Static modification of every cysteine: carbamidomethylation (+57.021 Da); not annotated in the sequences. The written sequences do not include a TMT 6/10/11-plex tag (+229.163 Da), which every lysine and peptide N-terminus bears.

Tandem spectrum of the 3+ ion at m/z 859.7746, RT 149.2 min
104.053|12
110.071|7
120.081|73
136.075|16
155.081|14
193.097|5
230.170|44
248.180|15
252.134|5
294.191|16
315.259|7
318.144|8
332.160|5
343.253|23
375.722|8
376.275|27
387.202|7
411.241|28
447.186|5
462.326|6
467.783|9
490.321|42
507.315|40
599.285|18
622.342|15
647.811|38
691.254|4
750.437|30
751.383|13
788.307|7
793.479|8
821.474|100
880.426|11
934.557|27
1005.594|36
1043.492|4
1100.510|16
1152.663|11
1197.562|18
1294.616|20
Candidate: LFPYALAFMPPGYEEDMK, 99%
Modified residues: only the fixed ones; Molecular formula: C117[13C]8H183N21[15N]2O31S2; Mass error: -3.1 ppm; Bonds covered: 16 of 17; Precursor neutral mass: 2576.302 Da
Ions assigned:
immonium M: 104.053
immonium F: 120.081
immonium Y: 136.075
internal PG: 155.081
intact tag: 230.170
internal PPG: 252.134
a1: 315.259
internal PGY: 318.144
internal PYA: 332.160
b1: 343.253
y1: 376.275
internal PGYE: 447.186
a2: 462.326
b2: 490.321
y2: 507.315
y8(2+): 599.285
y3: 622.342
y9(2+): 647.811
internal PGYEED: 691.254
b4: 750.437
y4: 751.383
a5: 793.479
b5: 821.474
y5: 880.426
b6: 934.557
b7: 1005.594
y6: 1043.492
y7: 1100.510
b8: 1152.663
y8: 1197.562
y9: 1294.616

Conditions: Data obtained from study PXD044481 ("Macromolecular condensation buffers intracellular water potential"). Taxon: Mus musculus. Experimental condition: material: primary lung fibroblasts; tmt channels: control, hypoosmotic, hyperosmotic, low temperature, high temperature (duplicates) mixed in one run. Proteolytic enzyme: trypsin. These are HCD spectra acquired on Q Exactive.